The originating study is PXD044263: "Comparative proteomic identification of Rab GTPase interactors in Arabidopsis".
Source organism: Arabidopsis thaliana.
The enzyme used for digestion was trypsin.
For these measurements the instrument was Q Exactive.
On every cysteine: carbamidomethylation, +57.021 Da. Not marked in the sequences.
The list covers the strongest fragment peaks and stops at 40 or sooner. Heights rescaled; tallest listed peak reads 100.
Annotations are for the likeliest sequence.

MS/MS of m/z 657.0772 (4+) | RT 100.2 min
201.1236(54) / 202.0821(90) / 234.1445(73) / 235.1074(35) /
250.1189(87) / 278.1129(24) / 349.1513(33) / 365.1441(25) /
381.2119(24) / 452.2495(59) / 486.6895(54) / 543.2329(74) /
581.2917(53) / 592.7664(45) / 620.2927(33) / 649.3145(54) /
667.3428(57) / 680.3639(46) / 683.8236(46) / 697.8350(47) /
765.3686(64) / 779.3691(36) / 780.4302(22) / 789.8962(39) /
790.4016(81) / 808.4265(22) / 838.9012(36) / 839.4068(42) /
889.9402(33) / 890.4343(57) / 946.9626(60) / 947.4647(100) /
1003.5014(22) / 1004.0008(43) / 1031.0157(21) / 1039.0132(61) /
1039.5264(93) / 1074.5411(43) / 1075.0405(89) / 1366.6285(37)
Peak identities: -
Potential peptides: unidentified